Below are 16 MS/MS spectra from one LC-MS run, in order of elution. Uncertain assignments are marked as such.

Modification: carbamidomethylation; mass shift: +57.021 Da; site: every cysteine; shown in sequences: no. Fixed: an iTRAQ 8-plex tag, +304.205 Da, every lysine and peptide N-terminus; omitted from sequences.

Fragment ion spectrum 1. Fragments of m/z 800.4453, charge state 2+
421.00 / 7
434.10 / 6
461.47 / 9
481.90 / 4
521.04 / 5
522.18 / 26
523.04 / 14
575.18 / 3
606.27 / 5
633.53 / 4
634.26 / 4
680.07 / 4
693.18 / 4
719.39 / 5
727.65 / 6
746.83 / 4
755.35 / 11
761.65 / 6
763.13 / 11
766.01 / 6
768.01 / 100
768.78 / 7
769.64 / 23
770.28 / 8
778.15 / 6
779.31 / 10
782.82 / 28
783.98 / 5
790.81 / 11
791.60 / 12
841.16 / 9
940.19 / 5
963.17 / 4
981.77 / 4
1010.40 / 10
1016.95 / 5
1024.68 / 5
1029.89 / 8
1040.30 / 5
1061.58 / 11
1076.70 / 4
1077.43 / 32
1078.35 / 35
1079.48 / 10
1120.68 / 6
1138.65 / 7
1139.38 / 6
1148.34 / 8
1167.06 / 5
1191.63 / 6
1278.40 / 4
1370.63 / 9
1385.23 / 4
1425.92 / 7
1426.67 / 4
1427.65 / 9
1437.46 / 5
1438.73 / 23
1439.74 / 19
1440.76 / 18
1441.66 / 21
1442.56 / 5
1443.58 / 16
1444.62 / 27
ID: ERETEEAK
Estimated confidence: uncertain
Fragment assignments: y2 = 522.18 | y6 = 1010.40 | b3 = 719.39 | b6 = 1078.35 | y3-NH3 = 634.26 | parent-H2O++ = 791.60 | b6 13C = 1079.48

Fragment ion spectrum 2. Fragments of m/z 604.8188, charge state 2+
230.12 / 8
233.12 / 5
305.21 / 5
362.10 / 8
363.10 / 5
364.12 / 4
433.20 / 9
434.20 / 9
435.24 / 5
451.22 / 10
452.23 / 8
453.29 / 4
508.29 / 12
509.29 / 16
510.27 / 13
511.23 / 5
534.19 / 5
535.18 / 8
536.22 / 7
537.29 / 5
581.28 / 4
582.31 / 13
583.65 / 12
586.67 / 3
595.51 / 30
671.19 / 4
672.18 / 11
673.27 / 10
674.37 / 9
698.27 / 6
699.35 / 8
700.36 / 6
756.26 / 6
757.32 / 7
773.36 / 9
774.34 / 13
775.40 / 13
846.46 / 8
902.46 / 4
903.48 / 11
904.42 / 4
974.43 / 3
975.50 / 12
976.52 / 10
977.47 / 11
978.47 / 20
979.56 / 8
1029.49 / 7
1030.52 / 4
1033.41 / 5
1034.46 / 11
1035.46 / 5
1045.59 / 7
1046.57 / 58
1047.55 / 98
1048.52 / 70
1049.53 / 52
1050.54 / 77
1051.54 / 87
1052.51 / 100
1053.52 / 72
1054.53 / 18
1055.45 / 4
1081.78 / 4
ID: none found

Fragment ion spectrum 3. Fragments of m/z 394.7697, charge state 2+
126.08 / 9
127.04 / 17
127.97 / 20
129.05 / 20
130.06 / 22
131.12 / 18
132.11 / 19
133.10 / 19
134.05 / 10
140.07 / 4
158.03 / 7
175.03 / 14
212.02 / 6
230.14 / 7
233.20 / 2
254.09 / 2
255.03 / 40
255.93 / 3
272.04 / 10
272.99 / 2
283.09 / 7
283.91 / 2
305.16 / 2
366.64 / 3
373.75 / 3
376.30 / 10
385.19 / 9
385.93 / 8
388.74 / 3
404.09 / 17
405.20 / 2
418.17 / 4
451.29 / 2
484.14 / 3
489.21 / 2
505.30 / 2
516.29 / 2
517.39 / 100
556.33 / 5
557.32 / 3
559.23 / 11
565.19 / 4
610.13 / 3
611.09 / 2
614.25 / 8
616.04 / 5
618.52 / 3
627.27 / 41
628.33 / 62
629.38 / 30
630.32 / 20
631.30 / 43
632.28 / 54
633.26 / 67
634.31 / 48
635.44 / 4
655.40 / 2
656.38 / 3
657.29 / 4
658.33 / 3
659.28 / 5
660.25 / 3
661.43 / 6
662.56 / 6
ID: unassigned

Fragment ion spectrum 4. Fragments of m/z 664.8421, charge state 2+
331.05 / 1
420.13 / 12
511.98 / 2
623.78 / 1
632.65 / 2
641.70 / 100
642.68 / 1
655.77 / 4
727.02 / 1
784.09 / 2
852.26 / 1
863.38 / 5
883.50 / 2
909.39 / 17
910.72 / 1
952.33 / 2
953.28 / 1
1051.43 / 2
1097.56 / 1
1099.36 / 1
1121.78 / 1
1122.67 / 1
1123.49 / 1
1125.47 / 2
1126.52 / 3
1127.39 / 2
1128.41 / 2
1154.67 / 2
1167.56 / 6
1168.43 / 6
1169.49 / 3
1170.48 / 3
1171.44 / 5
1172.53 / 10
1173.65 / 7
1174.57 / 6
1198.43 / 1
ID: unidentified

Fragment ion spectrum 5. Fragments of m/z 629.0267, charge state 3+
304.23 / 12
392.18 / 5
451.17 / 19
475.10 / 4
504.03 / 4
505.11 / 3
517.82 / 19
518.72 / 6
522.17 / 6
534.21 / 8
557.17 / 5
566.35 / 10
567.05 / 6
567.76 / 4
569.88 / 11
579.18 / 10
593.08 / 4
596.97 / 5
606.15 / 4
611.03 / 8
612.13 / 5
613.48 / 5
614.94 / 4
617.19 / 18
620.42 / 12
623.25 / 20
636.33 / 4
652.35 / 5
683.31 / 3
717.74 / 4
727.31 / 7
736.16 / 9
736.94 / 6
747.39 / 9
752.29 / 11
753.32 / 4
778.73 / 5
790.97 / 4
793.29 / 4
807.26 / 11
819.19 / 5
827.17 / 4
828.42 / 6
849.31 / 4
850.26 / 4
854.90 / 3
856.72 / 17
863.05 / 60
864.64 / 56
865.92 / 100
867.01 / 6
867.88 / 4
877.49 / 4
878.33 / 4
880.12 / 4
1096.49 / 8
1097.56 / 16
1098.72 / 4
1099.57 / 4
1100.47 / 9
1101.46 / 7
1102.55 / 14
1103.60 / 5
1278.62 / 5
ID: no confident match

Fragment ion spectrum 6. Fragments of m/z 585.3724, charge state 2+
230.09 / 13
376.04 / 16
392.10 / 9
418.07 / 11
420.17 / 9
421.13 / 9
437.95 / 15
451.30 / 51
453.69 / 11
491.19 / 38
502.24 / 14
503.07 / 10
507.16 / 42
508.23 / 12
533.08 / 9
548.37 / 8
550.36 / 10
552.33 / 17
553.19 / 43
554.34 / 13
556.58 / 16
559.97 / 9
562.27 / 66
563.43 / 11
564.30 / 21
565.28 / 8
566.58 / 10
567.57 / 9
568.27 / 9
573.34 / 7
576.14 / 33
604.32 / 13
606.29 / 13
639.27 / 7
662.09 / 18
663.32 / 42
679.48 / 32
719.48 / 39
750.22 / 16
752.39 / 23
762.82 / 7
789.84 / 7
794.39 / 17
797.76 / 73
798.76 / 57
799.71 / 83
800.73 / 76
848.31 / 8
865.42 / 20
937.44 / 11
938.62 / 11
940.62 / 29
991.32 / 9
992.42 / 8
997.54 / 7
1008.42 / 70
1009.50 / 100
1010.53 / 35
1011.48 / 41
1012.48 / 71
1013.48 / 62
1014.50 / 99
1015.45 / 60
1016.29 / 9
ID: unassigned

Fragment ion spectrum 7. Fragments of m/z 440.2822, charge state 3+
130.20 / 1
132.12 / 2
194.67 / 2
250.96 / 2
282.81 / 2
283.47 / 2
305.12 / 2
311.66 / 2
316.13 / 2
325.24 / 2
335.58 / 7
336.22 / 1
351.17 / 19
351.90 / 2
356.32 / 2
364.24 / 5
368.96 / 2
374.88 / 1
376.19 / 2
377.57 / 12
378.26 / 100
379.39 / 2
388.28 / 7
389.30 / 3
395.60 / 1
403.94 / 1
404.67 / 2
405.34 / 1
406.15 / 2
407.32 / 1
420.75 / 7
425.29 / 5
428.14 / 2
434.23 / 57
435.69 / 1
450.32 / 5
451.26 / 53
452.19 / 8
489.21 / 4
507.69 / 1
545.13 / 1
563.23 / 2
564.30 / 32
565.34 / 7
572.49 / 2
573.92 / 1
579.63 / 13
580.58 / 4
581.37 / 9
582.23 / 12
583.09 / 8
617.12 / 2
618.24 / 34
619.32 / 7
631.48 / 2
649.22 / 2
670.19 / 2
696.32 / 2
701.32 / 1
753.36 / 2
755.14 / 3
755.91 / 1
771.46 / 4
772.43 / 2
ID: unassigned

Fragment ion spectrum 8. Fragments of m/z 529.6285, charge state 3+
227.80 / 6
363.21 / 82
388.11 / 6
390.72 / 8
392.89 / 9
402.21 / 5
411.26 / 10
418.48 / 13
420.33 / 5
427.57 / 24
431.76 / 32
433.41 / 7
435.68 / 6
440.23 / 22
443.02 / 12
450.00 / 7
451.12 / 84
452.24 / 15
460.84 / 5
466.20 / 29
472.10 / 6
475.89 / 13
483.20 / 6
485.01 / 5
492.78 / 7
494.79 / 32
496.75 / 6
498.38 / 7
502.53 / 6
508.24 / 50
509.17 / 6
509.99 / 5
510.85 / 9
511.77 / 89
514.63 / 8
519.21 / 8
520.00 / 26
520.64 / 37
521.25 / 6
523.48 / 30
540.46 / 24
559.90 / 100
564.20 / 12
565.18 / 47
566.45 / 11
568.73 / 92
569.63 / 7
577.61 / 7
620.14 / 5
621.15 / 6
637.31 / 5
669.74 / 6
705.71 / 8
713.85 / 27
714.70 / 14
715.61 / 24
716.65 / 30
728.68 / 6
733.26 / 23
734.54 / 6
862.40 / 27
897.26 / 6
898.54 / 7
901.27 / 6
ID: DVTLECGGK
Estimated confidence: secure
Fragment assignments: y1 = 451.12 | y2 = 508.24 | y3 = 565.18 | y4++ = 363.21 | y5++ = 427.57 | b2 = 519.21 | b3 = 620.14 | b4 = 733.26 | b5 = 862.40 | b5++ = 431.76 | b6++ = 511.77 | b7++ = 540.46 | b8++ = 568.73 | b8-H2O++ = 559.90 | parent-H2O+++ = 523.48 | y1 13C = 452.24 | y2 13C = 509.17

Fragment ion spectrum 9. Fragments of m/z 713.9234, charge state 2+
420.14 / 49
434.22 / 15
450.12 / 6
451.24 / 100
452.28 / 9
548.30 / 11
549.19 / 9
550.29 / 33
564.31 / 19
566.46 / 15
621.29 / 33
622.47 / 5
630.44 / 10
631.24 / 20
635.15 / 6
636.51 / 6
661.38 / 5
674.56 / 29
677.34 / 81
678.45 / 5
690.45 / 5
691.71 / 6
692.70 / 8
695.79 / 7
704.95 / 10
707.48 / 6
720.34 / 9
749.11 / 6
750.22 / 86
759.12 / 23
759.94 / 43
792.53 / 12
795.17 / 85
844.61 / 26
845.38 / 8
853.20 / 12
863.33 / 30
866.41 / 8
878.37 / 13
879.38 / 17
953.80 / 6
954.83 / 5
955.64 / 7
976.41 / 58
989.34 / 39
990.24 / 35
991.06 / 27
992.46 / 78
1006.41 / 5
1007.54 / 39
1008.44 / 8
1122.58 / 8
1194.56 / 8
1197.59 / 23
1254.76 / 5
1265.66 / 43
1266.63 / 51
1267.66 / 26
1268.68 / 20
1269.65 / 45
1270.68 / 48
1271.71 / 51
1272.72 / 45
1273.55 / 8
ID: DQSDLIK
Estimated confidence: probable
Fragment assignments: y1 = 451.24 | y2 = 564.31 | y3 = 677.34 | y4 = 792.53 | y5 = 879.38 | y6 = 1007.54 | b1 = 420.14 | b2 = 548.30 | b3 = 635.15 | b4 = 750.22 | b5 = 863.33 | b6 = 976.41 | y1-NH3 = 434.22 | parent-H2O++ = 704.95 | y1 13C = 452.28 | y3 13C = 678.45 | y6 13C = 1008.44

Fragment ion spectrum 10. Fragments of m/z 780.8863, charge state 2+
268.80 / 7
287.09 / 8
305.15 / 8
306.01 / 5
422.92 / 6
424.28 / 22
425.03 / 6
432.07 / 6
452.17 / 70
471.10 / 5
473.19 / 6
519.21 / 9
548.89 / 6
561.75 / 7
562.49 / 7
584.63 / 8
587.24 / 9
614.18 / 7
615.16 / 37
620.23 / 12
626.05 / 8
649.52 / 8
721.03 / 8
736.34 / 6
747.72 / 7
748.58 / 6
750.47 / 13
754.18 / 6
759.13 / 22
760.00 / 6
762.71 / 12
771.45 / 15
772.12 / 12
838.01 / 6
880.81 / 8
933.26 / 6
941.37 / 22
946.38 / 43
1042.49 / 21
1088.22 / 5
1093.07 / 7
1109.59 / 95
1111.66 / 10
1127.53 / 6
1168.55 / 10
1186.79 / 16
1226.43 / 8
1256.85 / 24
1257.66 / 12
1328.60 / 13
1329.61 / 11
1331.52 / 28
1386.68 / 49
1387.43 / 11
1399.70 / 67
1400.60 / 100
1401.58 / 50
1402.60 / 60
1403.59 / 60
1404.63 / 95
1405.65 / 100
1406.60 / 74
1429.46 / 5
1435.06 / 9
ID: unassigned

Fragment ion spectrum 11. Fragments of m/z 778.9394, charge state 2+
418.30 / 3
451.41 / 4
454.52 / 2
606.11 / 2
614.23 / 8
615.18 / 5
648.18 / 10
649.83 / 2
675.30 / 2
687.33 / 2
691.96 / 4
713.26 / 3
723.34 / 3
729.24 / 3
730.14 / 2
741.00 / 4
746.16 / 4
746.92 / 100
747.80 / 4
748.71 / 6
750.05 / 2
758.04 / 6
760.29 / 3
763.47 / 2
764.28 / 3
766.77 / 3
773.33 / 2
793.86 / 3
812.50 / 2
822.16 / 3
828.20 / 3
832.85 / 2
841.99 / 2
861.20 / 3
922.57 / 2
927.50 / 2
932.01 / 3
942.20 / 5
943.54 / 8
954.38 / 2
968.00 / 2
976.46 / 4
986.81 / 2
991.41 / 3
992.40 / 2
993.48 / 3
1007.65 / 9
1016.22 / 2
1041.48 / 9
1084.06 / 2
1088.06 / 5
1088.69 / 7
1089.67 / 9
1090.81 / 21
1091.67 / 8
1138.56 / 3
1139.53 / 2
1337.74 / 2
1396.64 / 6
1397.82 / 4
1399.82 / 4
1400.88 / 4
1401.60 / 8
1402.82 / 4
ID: unidentified

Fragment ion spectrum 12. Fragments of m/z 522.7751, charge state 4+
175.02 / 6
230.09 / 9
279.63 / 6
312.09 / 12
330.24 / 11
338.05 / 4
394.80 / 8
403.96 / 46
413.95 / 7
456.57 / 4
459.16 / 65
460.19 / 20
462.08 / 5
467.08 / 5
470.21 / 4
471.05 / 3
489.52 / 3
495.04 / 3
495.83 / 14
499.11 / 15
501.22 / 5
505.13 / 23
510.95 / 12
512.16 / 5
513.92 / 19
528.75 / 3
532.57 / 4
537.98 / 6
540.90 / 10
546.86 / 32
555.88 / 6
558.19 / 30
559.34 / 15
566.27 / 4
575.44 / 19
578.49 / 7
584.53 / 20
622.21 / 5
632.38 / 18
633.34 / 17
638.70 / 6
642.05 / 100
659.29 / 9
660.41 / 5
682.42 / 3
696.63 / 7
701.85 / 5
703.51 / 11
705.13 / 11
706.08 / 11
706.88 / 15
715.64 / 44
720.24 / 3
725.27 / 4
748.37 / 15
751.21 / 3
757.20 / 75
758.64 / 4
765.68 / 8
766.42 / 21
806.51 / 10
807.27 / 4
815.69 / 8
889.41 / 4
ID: no peptide assigned

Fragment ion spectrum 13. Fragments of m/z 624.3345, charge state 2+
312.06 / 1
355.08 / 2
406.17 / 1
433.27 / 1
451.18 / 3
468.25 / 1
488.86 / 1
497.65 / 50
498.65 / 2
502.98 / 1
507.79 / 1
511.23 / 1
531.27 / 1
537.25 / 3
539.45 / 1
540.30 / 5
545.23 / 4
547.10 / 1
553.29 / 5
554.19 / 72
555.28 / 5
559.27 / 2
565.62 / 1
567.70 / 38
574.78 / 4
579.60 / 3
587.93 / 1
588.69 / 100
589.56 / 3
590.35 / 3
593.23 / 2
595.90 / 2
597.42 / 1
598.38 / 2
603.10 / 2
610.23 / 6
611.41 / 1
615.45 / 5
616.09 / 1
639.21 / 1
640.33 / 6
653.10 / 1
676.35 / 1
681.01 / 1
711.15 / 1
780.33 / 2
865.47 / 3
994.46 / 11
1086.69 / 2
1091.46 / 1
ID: none found

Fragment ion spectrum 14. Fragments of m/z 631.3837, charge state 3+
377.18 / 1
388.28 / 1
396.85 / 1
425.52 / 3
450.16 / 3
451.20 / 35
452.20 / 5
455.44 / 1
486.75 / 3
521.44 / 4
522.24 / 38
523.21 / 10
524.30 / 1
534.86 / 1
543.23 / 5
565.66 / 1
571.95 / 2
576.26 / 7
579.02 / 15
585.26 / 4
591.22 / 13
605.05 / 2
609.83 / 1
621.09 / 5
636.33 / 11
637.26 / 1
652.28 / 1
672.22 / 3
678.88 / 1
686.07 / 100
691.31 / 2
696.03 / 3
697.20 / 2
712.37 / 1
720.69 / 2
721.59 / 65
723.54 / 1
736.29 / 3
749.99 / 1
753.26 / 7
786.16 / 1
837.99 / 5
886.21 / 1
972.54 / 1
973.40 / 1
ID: no reliable match

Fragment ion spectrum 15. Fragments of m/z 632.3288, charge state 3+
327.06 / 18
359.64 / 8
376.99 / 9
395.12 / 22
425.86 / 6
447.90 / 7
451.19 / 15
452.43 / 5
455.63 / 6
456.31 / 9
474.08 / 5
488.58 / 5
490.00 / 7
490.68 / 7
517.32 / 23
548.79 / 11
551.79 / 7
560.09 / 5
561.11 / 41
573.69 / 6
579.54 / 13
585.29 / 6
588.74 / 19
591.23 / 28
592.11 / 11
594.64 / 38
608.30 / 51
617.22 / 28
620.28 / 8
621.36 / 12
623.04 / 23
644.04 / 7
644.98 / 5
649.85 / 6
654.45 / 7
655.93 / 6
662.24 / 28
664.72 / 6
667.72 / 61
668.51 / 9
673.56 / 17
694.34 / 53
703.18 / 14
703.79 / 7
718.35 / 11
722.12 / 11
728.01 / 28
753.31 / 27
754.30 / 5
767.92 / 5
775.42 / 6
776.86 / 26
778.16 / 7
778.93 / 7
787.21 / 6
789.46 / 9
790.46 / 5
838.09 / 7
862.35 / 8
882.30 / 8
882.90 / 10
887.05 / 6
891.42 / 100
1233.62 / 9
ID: unknown

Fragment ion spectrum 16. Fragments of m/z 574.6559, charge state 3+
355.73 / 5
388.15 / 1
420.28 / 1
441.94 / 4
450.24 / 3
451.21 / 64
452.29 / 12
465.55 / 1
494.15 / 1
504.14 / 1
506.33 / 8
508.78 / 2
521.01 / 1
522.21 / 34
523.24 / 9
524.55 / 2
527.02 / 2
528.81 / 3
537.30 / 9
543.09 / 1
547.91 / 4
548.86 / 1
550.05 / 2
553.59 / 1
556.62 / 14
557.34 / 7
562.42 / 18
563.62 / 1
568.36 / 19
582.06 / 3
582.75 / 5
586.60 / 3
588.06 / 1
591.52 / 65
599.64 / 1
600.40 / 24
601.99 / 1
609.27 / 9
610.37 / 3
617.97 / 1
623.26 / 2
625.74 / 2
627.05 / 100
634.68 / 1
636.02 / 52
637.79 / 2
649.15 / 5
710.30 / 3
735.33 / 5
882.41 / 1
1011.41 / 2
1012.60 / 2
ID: no reliable match

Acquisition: Organism of origin: Saccharomyces cerevisiae. The proteins had been digested by trypsin. Dissociation method: CID. Low-resolution MS/MS; allow 0.5 m/z on fragment masses.